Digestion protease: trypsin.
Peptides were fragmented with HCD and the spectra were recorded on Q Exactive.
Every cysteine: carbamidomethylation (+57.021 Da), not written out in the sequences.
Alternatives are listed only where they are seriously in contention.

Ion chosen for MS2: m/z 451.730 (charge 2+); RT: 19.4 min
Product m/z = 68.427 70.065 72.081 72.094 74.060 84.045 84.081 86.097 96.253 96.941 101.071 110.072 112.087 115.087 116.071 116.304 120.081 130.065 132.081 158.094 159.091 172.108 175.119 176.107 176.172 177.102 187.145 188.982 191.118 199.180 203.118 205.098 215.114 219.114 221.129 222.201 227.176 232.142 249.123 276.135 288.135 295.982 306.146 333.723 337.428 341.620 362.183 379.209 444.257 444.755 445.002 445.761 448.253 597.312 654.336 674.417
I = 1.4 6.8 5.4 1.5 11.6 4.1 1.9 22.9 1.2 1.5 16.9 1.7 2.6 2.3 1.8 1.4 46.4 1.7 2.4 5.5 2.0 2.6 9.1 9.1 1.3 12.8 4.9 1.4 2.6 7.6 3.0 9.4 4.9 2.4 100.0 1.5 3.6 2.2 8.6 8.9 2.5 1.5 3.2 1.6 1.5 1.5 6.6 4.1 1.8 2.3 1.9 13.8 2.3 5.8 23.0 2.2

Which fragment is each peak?
74.06 = a1, 112.09 = immonium R-NH3, 120.08 = immonium F, 158.09 = y1-NH3, 175.12 = y1, 177.10 = internal FG-CO, 191.12 = internal FA-CO, 205.10 = internal FG, 215.11 = y2-NH3, 219.11 = internal FA, 221.13 = a2, 232.14 = y2, 249.12 = b2, 276.14 = internal GFA, 288.14 = b3-H2O, 306.15 = b3, 362.18 = y3-NH3, 379.21 = y3, 597.31 = y5, 654.34 = y6

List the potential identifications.
TFGFAFGR
Est. probability: 0.98
Lower-ranked matches: none close

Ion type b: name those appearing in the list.
b2 and b3.

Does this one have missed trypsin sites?
It has none.

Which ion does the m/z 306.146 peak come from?
m/z 306.146 = b3; the first 3 residues (TFG), charge 1+.

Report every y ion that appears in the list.
y1, y2, y3, y5 and y6.